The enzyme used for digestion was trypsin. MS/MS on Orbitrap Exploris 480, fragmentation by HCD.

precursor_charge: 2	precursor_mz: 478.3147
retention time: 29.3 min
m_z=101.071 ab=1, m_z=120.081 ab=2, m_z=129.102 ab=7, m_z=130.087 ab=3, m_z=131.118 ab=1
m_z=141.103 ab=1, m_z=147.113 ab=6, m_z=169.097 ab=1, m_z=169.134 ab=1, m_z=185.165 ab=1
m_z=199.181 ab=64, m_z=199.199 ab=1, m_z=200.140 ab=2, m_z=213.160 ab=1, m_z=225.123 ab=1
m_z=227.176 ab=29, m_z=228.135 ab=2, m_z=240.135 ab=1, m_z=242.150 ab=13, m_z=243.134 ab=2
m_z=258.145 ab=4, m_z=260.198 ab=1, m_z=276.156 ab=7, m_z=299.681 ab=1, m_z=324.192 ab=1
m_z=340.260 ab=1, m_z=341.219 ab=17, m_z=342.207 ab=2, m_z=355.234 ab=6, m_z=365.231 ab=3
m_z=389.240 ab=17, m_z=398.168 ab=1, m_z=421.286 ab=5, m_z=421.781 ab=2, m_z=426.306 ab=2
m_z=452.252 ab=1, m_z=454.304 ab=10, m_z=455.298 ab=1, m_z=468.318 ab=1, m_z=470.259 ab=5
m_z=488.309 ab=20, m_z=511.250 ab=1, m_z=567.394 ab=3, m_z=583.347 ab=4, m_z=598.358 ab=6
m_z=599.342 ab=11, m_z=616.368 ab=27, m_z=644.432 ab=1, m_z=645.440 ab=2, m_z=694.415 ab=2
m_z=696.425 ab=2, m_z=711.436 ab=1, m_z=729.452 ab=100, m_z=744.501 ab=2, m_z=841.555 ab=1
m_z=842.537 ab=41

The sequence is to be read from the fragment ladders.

Neutral mass 954.615 Da (precursor m/z 478.3147, 2+).

In the y series, reading runs from the C-terminus and begins at water plus a proton (19.018):
y1 147.113: +128.095 = K
y2 276.156: +129.043 = E
y3 389.240: +113.084 = L/I
y4 488.309: +99.069 = V
y5 616.368: +128.059 = Q
y6 729.452: +113.084 = L/I
y7 842.537: +113.085 = L/I
Delta mass, final y ion to intact peptide (MH+): 113.09 = L/I

b series, reading in from the N-terminus, initial value a proton (1.007):
b2 227.176: +226.169 = possibly L/I + L/I
b3 340.260: +113.084 = L/I
b4 468.318: +128.058 = Q

The match is the peptide ILIQVLEK. Its calculated mass is 954.611 Da. Telling L from I takes more than these masses.

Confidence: 99%
Peak assignments: 101.07 (immonium Q) | 129.10 (y1-H2O) | 130.09 (y1-NH3) | 147.11 (y1) | 185.17 (int(VL-CO)) | 199.18 (a2) | 200.14 (int(QV-CO)) | 213.16 (int(VL)) | 225.12 (int(LE-H2O)) | 227.18 (b2) | 228.14 (int(QV)) | 242.15 (int(IQ)) | 243.13 (int(LE)) | 258.15 (y2-H2O) | 276.16 (y2) | 299.68 (y5-H2O++) | 340.26 (b3) | 341.22 (int(IQV)) | 355.23 (int(LIQ)) | 365.23 (y6++) | 389.24 (y3) | 454.30 (int(LIQV)) | 468.32 (b4) | 470.26 (int(QVLE)) | 488.31 (y4) | 598.36 (y5-H2O) | 599.34 (y5-NH3) | 616.37 (y5) | 711.44 (y6-H2O) | 729.45 (y6) | 842.54 (y7)